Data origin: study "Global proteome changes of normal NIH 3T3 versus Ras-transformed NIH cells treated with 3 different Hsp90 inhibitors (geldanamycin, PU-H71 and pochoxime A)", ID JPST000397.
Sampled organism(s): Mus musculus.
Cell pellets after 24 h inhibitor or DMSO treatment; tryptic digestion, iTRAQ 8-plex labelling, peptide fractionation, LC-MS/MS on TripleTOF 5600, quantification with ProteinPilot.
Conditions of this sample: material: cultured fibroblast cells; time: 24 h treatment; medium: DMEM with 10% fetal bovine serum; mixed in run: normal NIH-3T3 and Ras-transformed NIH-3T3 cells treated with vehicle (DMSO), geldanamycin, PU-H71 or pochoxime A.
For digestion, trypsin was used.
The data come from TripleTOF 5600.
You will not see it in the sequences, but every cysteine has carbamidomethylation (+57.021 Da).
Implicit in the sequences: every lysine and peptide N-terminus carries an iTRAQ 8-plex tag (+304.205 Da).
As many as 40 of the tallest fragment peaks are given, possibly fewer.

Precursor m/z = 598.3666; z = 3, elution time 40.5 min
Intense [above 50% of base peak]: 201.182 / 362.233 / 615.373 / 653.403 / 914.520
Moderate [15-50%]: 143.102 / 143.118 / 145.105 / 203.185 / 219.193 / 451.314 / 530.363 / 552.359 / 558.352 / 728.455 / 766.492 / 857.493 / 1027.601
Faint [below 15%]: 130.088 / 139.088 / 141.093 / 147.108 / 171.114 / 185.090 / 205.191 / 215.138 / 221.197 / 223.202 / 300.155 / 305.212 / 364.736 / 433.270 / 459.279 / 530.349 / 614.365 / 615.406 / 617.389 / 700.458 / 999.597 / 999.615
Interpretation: GPVGLEGLLTTK
P(correct): 99%
PTMs: only the fixed ones
Formula: C67[13C]14H141N19[15N]2O23
Theoretical neutral mass: 1792.0920 Da
Precursor mass error: -7.8 ppm
Share of listed intensity explained: 67%
Backbone bonds with an ion: 11 of 11
Protein: Delta-1-pyrroline-5-carboxylate synthase (Aldh18a1, Q9Z110)
Taxon: Mus musculus
Order not shown by the fragments: none
Peaks accounted for: y1 451.314; y2 552.359; y3 653.403; y4 766.492; b1 362.233; b2 459.279; b3 558.352; b4 615.373; b5 728.455; b6 857.493; b7 914.520; b8 1027.601; a3 530.363; a5 700.458; int LT 215.138; int GLE 300.155; cleaved tag 305.212